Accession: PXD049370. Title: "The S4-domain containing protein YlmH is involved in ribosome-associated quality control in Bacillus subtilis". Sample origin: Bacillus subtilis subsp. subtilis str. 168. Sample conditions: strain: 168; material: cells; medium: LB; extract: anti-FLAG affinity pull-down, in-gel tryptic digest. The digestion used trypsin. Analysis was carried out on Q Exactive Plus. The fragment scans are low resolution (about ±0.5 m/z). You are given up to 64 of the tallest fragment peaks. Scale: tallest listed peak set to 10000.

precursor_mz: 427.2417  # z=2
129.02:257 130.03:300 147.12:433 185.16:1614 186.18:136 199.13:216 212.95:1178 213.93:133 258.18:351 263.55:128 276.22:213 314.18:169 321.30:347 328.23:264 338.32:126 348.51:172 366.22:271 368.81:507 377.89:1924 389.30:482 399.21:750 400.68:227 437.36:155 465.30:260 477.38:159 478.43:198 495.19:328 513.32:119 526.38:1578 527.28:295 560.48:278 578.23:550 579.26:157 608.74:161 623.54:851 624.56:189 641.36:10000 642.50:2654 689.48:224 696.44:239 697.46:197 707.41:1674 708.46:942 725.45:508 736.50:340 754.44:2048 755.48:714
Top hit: VLDHIEK
Assignment confidence: very strong, 99%
Modifications: none
Chemical formula: C38H64N10O12
Cleavages seen: 6 of 6
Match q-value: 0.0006
Protein match: ATP-dependent RNA helicase DbpA (dbpA, P42305)
Neutral mass: 852.469 Da
Ion assignments: 641.36 (y5), 642.50 (y5 13C), 754.44 (y6), 377.89 (y6²⁺), 707.41 (b6), 185.16 (a2), 526.38 (y4), 708.46 (b6 13C), 755.48 (y6 13C), 578.23 (b5), 389.30 (y3), 147.12 (y1), 258.18 (y2-H2O), 321.30 (y5²⁺), 736.50 (y6-H2O), 130.03 (y1-NH3), 527.28 (y4 13C), 560.48 (b5-H2O), 328.23 (b3), 465.30 (b4), 689.48 (b6-H2O), 276.22 (y2), 579.26 (b5 13C)